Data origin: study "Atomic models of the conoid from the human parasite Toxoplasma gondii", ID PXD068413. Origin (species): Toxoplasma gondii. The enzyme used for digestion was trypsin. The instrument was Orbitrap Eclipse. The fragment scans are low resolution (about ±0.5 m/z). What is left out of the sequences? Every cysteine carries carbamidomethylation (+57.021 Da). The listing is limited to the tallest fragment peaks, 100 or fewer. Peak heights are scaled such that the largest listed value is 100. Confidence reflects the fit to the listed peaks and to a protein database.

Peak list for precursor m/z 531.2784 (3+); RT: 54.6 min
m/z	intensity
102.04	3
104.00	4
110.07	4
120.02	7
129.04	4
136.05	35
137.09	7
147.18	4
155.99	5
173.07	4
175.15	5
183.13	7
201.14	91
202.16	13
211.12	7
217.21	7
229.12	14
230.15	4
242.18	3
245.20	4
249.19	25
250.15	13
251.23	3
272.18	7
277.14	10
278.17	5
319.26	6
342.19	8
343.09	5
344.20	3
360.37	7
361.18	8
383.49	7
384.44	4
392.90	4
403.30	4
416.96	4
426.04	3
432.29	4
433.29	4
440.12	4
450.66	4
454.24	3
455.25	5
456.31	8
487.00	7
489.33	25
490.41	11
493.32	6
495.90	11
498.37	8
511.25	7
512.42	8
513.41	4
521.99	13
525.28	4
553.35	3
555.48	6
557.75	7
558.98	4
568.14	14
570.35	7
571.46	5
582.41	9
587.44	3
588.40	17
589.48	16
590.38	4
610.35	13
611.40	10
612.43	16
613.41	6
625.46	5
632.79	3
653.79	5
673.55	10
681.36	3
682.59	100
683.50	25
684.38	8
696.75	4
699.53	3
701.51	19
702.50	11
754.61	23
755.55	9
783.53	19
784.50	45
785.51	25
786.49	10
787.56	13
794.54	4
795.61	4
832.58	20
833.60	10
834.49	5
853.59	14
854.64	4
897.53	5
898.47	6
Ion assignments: 175.15 -> y1 +R, 272.18 -> y2 +P, 456.31 -> y4 +AL, 570.35 -> y5 +N, 754.61 -> y7 +AL, 853.59 -> y8 +V, 495.90 -> y9 2+ +H, 568.14 -> y11 2+ +GS, 682.59 -> y14 2+ +GGD, 229.12 -> b2 +DI, 673.55 -> y14-H2O 2+, 361.18 -> b8-H2O 2+, 201.14 -> a2, 110.07 -> immonium H, 755.55 -> y7 isotope, 854.64 -> y8 isotope
Best candidate: DIGGDGSHVALNALPR [99%]
Chemical formula: C67H110N22O23
Monoisotopic mass: 1590.8114 Da
Precursor mass error: +1.2 ppm
Share of listed intensity explained: 32%
Taxon: Toxoplasma gondii
Observed mass: 1590.813 Da
Residues the ladder does not order: D1-I2, G3-D5, G6-S7, A10-L11, A13-L14